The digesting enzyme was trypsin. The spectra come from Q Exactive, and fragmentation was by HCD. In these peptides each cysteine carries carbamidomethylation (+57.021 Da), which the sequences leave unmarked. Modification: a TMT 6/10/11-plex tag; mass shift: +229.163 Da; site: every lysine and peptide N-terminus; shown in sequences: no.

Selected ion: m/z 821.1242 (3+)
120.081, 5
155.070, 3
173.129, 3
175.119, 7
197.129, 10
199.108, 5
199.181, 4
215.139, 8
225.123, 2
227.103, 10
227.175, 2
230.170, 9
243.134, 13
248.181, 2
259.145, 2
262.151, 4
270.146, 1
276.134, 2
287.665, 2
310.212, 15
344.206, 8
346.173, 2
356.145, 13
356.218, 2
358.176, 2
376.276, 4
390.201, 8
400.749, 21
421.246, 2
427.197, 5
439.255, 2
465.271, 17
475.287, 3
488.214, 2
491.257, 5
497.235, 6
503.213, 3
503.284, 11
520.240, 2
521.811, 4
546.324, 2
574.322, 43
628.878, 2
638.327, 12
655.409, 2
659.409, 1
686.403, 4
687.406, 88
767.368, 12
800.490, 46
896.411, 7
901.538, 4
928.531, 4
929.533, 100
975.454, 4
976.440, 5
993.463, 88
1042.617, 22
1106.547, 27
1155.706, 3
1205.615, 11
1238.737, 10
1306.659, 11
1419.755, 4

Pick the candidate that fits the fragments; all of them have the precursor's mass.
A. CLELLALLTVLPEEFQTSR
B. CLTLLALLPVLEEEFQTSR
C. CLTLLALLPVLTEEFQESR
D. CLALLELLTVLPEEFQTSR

CLALLELLTVLPEEFQTSR, candidate D. Matches among the b and y ions: 17 for A, 10 for B, 6 for C and 20 for D.

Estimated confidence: 99%
Ion assignments:
m/z 175.119: y1
m/z 262.151: y2
m/z 491.257: y4
m/z 638.327: y5
m/z 767.368: y6
m/z 896.411: y7
m/z 993.463: y8
m/z 497.235: y8^2
m/z 1106.547: y9
m/z 1205.615: y10
m/z 1306.659: y11
m/z 1419.755: y12
m/z 390.201: b1
m/z 503.284: b2
m/z 574.322: b3
m/z 687.406: b4
m/z 800.490: b5
m/z 929.533: b6
m/z 1042.617: b7
m/z 1155.706: b8
m/z 346.173: y3-NH3
m/z 975.454: y8-H2O
m/z 976.440: y8-NH3
m/z 1238.737: b9-H2O
m/z 475.287: a2
m/z 546.324: a3
m/z 659.409: a4
m/z 901.538: a6
m/z 197.129: int. LT-H2O
m/z 199.108: int. PE-CO
m/z 199.181: int. LL-CO
m/z 215.139: int. LT
m/z 225.123: int. LE-H2O
m/z 227.103: int. PE
m/z 227.175: int. LL
m/z 243.134: int. LE
m/z 276.134: int. FQ
m/z 310.212: int. VLP
m/z 356.145: int. PEE
m/z 356.218: int. LLE
m/z 439.255: int. VLPE
m/z 503.213: int. PEEF
m/z 120.081: immonium F
m/z 230.170: tag ion